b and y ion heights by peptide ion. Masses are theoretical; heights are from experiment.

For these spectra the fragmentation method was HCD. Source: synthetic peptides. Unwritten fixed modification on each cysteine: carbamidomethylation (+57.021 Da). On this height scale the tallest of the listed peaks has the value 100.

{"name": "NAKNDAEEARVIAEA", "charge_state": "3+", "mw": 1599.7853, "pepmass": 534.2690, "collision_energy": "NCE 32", "peak_list": [[599.794,100,"b11^2"],[656.336,75,"b12^2"],[691.855,60,"b13^2"],[550.260,54,"b10^2"],[756.376,29,"b14^2"],[543.252,27,"b5"],[186.087,24,"b2"],[1198.581,24,"b11"],[858.468,21,"y8"],[614.289,19,"b6"],[272.130,16,"b5^2"],[729.425,16,"y7"],[219.098,13,"y2"],[290.135,11,"y3"],[314.182,11,"b3"],[428.225,8,"b4"],[307.648,5,"b6^2"],[987.511,5,"y9"]]}

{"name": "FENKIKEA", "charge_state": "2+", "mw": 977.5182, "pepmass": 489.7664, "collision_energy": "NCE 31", "peak_list": [[277.118,100,"b2"],[347.193,96,"y3"],[702.414,82,"y6"],[632.340,65,"b5"],[831.457,60,"y7"],[445.243,57,"b7^2"],[460.277,42,"y4"],[519.256,37,"b4"],[351.711,33,"y6^2"],[588.372,29,"y5"],[391.161,18,"b3"],[219.098,15,"y2"]]}

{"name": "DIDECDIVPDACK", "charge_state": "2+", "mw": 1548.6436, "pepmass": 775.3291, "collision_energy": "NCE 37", "peak_list": [[590.260,100,"y5"],[378.181,28,"y3"],[307.143,25,"y2"],[229.118,21,"b2"],[689.329,18,"y6"],[344.145,16,"b3"],[493.208,9,"y4"],[473.188,6,"b4"],[633.218,5,"b5"],[147.113,4,"y1"],[917.440,4,"y8"],[748.245,3,"b6"],[802.413,3,"y7"],[1077.470,2,"y9"]]}

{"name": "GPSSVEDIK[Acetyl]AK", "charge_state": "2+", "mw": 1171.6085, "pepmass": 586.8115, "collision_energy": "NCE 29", "peak_list": [[745.409,100,"y6"],[1018.542,64,"y9"],[931.509,52,"y8"],[844.477,46,"y7"],[155.081,39,"b2"],[616.366,30,"y5"],[242.114,27,"b3"],[558.301,25,"y10^2"],[388.255,23,"y3"],[501.340,19,"y4"],[218.150,12,"y2"],[329.146,10,"b4"],[147.113,8,"y1"],[428.214,7,"b5"],[422.742,3,"y7^2"],[557.257,3,"b6"],[672.284,2,"b7"],[785.368,2,"b8"],[955.473,2,"b9"],[1026.510,2,"b10"]]}

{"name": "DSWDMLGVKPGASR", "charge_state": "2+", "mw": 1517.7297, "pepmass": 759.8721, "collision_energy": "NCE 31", "peak_list": [[771.447,100,"y8"],[487.262,66,"y5"],[504.173,42,"b4"],[884.531,42,"y9"],[615.357,39,"y6"],[1130.599,24,"y11"],[508.289,19,"y10^2"],[1015.572,18,"y10"],[658.843,14,"y12^2"],[714.426,14,"y7"],[389.146,12,"b3"],[702.359,12,"y13^2"],[565.803,11,"y11^2"],[635.213,11,"b5"],[175.119,8,"y1"],[442.769,7,"y9^2"],[805.319,6,"b7"],[203.066,4,"b2"],[748.297,4,"b6"],[386.227,3,"y8^2"],[390.210,3,"y4"],[262.151,2,"y2"],[904.387,2,"b8"],[1316.678,2,"y12"]]}

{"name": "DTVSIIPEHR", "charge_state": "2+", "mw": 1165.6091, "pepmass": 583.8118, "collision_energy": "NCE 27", "peak_list": [[538.273,100,"y4"],[851.473,67,"y7"],[651.357,56,"y5"],[764.441,23,"y6"],[217.082,17,"b2"],[403.182,15,"b4"],[475.775,14,"y8^2"],[316.150,9,"b3"],[426.240,9,"y7^2"],[950.542,9,"y8"],[312.178,8,"y2"],[516.266,8,"b5"],[175.119,4,"y1"],[629.350,4,"b6"],[326.182,3,"y5^2"],[382.724,2,"y6^2"],[441.220,2,"y3"],[526.298,2,"y9^2"]]}

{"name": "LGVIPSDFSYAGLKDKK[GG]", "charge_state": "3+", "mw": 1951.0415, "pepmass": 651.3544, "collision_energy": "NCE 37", "peak_list": [[270.181,100,"b3"],[802.478,57,"y6"],[873.515,57,"y7"],[171.113,50,"b2"],[785.399,50,"y13^2"],[632.373,46,"y4"],[1123.611,39,"y9"],[389.251,36,"y2"],[261.156,34,"y1"],[504.278,31,"y3"],[1036.579,29,"y8"],[736.873,26,"y12^2"],[745.457,13,"y5"],[635.843,12,"y10^2"],[1270.679,10,"y10"],[1472.738,10,"y12"],[518.793,8,"y8^2"],[562.309,8,"y9^2"],[1569.791,6,"y13"],[693.357,5,"y11^2"]]}

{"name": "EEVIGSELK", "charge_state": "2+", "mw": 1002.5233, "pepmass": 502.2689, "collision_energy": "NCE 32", "peak_list": [[533.293,100,"y5"],[646.377,58,"y6"],[259.092,29,"b2"],[745.445,27,"y7"],[260.197,17,"y2"],[476.271,9,"y4"],[147.113,7,"y1"],[358.161,5,"b3"],[323.692,3,"y6^2"],[389.239,3,"y3"],[874.488,2,"y8"]]}

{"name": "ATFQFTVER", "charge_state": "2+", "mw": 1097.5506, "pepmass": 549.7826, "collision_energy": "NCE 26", "peak_list": [[651.346,100,"y5"],[779.405,58,"y6"],[926.473,48,"y7"],[504.278,40,"y4"],[463.740,39,"y7^2"],[173.092,17,"b2"],[403.230,11,"y3"],[304.162,8,"y2"],[448.219,7,"b4"],[175.119,6,"y1"],[390.206,6,"y6^2"],[514.264,6,"y8^2"],[595.287,4,"b5"],[320.160,2,"b3"],[1027.521,2,"y8"]]}

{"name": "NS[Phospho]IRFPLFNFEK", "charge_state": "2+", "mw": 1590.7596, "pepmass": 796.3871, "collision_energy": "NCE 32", "peak_list": [[147.113,100,"y1"],[276.155,72,"y2"],[423.224,68,"y3"],[655.866,59,"y10^2"],[537.267,52,"y4"],[684.335,40,"y5"],[894.472,26,"y7"],[1041.540,26,"y8"],[599.324,14,"y9^2"],[908.439,14,"b7"]]}

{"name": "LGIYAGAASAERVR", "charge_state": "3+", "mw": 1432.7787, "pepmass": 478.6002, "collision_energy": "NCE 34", "peak_list": [[575.802,100,"y11^2"],[494.270,71,"y10^2"],[660.855,48,"y13^2"],[458.752,41,"y9^2"],[175.119,13,"y1"],[632.344,13,"y12^2"],[171.113,10,"b2"],[284.197,6,"b3"],[394.722,4,"y7^2"],[430.241,4,"y8^2"],[430.288,3,"y3"],[717.393,3,"b8"],[916.496,3,"y9"],[215.648,2,"y3^2"],[274.187,2,"y2"],[788.437,2,"y7"],[987.533,2,"y10"],[630.368,1,"y5"]]}

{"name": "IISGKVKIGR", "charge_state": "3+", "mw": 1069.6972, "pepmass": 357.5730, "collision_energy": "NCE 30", "peak_list": [[422.772,100,"y8^2"],[473.319,39,"y4"],[572.388,35,"y5"],[479.314,29,"y9^2"],[379.256,18,"y7^2"],[345.224,16,"y3"],[350.745,11,"y6^2"],[232.140,7,"y2"],[175.119,6,"y1"],[757.504,5,"y7"],[227.175,4,"b2"],[844.536,4,"y8"],[700.483,2,"y6"],[499.324,1,"b5"]]}